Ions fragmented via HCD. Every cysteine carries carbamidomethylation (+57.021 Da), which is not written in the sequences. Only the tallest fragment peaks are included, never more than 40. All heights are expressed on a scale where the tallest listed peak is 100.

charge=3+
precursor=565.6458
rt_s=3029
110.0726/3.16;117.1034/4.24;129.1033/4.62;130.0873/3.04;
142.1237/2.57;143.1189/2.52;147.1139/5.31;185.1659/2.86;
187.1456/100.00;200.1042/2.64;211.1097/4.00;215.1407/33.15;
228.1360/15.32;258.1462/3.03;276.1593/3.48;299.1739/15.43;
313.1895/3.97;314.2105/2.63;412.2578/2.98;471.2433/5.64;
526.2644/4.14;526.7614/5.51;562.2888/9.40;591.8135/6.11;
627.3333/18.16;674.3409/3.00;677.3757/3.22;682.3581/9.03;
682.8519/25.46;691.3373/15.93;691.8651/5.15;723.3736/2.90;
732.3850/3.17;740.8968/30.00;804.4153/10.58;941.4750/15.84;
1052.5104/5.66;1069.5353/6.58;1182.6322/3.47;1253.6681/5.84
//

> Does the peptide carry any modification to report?
Nope.

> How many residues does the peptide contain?
15 residues in total.

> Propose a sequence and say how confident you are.
TIVQAIQHIEGTQEK
Confidence: 0.99
Not ruled out: none

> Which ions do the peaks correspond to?
187.15 -> a2 | 215.14 -> b2 | 740.90 -> y13++ | 682.85 -> y12-NH3++ | 627.33 -> y11++ | 691.34 -> y6 | 941.48 -> y8 | 299.17 -> internal VQA | 228.14 -> internal VQ | 804.42 -> y7 | 562.29 -> y5 | 682.36 -> y12-H2O++ | 1069.54 -> y9 | 591.81 -> y10++ | 1253.67 -> y11 | 1052.51 -> y9-NH3 | 471.24 -> y8++ | 526.76 -> y9-NH3++ | 147.11 -> y1 | 129.10 -> y1-H2O | 526.26 -> y9-H2O++ | 313.19 -> internal QAI | 276.16 -> y2 | 1182.63 -> y10 | 732.39 -> y13-NH3++ | 110.07 -> imm. H | 130.09 -> y1-NH3 | 258.15 -> y2-H2O | 412.26 -> internal IVQA | 200.10 -> internal QA | 314.21 -> b3

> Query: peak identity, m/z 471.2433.
The peak at m/z 471.2433 is the ion y8++, which here means the last 8 residues (HIEGTQEK), charge 2+.

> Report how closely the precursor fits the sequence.
The calculated value is m/z 565.6406, and the resulting error is +9.2 ppm.

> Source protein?
Transcription factor AP-4 (TFAP4, Q01664), residues 271 to 285.

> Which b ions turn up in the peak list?
b2 and b3.